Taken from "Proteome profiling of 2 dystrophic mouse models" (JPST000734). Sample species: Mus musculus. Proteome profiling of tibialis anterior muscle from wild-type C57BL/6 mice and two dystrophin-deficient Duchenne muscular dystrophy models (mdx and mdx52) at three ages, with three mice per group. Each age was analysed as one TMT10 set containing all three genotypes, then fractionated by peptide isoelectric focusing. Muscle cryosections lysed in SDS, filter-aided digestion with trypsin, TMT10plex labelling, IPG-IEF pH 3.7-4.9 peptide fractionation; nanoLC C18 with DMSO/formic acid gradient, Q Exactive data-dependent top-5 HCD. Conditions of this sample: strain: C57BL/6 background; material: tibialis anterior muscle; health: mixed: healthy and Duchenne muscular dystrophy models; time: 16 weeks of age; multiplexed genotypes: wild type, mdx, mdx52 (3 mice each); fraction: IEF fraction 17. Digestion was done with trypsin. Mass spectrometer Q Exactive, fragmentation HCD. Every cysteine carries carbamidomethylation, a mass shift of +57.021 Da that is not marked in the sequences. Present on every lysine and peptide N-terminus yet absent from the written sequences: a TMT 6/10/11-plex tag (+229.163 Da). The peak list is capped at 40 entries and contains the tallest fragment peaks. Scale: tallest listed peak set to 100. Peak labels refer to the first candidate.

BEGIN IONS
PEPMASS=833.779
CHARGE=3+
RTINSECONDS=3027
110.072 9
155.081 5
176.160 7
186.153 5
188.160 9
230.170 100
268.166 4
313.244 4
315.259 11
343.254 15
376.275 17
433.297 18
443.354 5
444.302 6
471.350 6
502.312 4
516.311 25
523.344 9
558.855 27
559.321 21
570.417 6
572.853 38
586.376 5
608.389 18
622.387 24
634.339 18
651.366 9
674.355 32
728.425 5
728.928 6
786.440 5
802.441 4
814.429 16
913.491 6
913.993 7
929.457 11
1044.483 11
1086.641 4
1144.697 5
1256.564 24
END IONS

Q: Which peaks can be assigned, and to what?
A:
230.170  whole tag
315.259  a1
343.254  b1
376.275  y1
433.297  y2
443.354  int(KL-CO)
444.302  b2
471.350  int(KL)
516.311  b5++
570.417  int(KLV)
572.853  b6++
586.376  int(DKL)
622.387  b7++
634.339  y3-NH3
651.366  y3
674.355  b4
728.425  b9++
728.928  b9++ isotope
814.429  y4
913.491  y11++
913.993  y11++ isotope
929.457  y5
1044.483  y6
1144.697  b6
1256.564  y8

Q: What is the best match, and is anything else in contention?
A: LTDDKLVPDDDYW(diox)GK
Match probability: 0.90
Runners-up: -

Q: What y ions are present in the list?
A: y1, y2, y3, y4, y5, y6, y8 and y11.

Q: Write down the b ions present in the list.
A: b1, b2, b4, b5, b6, b7 and b9.